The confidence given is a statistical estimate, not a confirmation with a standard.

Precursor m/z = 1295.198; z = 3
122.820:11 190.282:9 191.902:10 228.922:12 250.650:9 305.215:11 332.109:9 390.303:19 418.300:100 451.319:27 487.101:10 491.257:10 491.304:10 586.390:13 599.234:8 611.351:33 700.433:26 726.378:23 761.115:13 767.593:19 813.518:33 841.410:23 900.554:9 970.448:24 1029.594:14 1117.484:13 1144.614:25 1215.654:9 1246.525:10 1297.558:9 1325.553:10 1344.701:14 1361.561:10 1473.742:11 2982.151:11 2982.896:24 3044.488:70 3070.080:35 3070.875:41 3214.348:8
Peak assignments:
305.215: tag ion
332.109: internal SED
390.303: a1+
418.300: b1+
451.319: y1+
586.390: b3+
611.351: y2+
700.433: b4+
726.378: y3+
813.518: b5+
841.410: y4+
900.554: b6+
970.448: y5+
1029.594: b7+
1117.484: y6+
1144.614: b8+
1215.654: b9+
1246.525: y7+
1297.558: y8-CH4SO+
1344.701: b10+
1361.561: y8+
1473.742: b11+
Sequence: (+304.21)-LPANISEDAEEGEVS(+79.97)DEDS(+79.97)ADEM(+15.99)EDDC(+57.02)K(+304.21) - 99%
Modifications: a TMTpro tag on the N-terminus, phosphorylation on S15, phosphorylation on S19, oxidation on M23, carbamidomethylation on C27 and a TMTpro tag on K28 | Formula: C137[13C]14H239N33[15N]4O73P2S2 | Monoisotopic mass: 3882.5395 Da | Cleavages seen: 18 of 27 | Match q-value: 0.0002 | Protein's organism: Mus musculus | Observed mass: 3882.572 Da | Residues whose order the peaks leave open: P2-A3, G12-A20

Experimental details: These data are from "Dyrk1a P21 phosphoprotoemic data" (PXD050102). Sample from Mus musculus. Sample details: material: whole brain; time: postnatal day 21; extract: phosphopeptide immunoaffinity enrichment. For digestion, trypsin was used. Acquisition details: instrument Orbitrap Fusion, fragmentation HCD.